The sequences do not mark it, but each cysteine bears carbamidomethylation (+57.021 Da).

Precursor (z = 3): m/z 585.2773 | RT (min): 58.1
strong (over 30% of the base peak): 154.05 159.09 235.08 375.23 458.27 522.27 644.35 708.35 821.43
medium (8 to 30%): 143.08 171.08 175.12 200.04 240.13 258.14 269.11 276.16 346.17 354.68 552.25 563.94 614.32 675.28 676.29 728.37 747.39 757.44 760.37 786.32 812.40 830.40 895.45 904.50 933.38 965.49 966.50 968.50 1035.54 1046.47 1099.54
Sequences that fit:
1) SM[Oxidation]YEKMFLWM[Oxidation]VTR	99%
Mods: oxidation on M2 and oxidation on M10
Chemical formula: C79H120N18O21S3
Calculated monoisotopic mass: 1752.8038 Da
Explained intensity: 80%
Backbone bonds with an ion: 10 of 12
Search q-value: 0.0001
Source protein: Myosin-4 (Myh4, Q5SX39)
Residues: 433-445
Protein's organism: Mus musculus
Stretches of unproven order: S1-M2, Y3-E4
Peak identities: 159.09 = imm. W | 171.08 = b2-CH4SO | 175.12 = y1 | 235.08 = b2 | 240.13 = int(EK-H2O) | 258.14 = int(EK) | 276.16 = y2 | 346.17 = y5-NH3++ | 354.68 = y5++ | 375.23 = y3 | 458.27 = y4-CH4SO | 522.27 = y4 | 552.25 = int(YEKM) | 563.94 = precursor-CH4SO+++ | 614.32 = y9++ | 644.35 = y5-CH4SO | 708.35 = y5 | 728.37 = y11-CH4SO++ | 757.44 = y6-CH4SO | 760.37 = y11++ | 786.32 = b6 | 821.43 = y6 | 904.50 = y7-CH4SO | 933.38 = b7 | 968.50 = y7 | 1035.54 = y8-CH4SO | 1046.47 = b8 | 1099.54 = y8

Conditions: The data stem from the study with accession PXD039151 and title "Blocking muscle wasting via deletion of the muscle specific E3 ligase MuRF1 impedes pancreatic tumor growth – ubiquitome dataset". The analysed material came from Mus musculus. The sample: material: tibialis anterior muscle (pooled); extract: diGly (K-ε-GG) ubiquitin remnant peptide enrichment. The proteins had been digested by trypsin. The peptide ions were fragmented by HCD; the mass spectrometer was Orbitrap Fusion Lumos.